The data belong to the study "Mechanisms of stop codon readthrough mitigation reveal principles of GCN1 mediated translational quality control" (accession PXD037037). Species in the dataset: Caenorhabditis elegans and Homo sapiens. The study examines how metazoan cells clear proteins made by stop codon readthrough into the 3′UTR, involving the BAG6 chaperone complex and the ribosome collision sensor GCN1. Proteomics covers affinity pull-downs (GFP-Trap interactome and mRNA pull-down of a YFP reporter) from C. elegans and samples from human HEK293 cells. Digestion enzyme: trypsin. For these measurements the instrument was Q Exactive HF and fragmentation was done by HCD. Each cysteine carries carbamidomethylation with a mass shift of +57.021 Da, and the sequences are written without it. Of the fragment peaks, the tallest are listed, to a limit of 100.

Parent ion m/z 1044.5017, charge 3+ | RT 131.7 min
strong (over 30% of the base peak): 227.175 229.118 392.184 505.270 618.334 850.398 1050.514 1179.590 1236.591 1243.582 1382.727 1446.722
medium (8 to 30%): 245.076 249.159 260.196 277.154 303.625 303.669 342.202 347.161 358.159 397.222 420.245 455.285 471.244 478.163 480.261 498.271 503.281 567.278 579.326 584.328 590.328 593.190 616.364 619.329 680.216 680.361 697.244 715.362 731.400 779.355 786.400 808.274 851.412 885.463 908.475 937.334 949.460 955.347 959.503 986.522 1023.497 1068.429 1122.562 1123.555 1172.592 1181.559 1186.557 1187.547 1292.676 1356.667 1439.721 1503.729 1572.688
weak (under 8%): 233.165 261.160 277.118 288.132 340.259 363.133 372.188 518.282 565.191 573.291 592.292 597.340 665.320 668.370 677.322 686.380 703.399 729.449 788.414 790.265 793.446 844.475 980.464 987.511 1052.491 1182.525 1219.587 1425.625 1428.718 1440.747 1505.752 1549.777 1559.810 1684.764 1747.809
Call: DLYLISQM(+15.99)DSDQFIPIWTVANM(+15.99)EEIK, 99%
Modified residues: oxidation on M8 and oxidation on M22
Chemical formula: C140H215N31O46S2
Calculated monoisotopic mass: 3130.4879 Da
Error: -1.5 ppm
Intensity explained: 42%
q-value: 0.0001
Protein's organism: Homo sapiens
Observed mass: 3130.483 Da
Stretches of unproven order: D1-L2, I5-M8, D9-S10, D11-Q12, P15-I16, I25-K26
Assignments:
* 260.196 = y(2)
* 518.282 = y(4)
* 665.320 = y(5)
* 779.355 = y(6)
* 850.398 = y(7)
* 949.460 = y(8)
* 1050.514 = y(9)
* 1236.591 = y(10)
* 1446.722 = y(12)
* 1559.810 = y(13)
* 229.118 = b(2)
* 392.184 = b(3)
* 505.270 = b(4)
* 980.464 = b(8)
* 1182.525 = b(10)
* 1425.625 = b(12)
* 1572.688 = b(13)
* 786.400 = y(7)-CH4SO
* 885.463 = y(8)-CH4SO
* 1172.592 = y(10)-CH4SO
* 1219.587 = y(10)-NH3
* 1382.727 = y(12)-CH4SO
* 1428.718 = y(12)-H2O
* 715.362 = y(12)-NH3^2
* 363.133 = int(SQM(+15.99))
* 397.222 = int(PIW)
* 478.163 = int(SQM(+15.99)D)
* 498.271 = int(PIWT)
* 597.340 = int(PIWTV)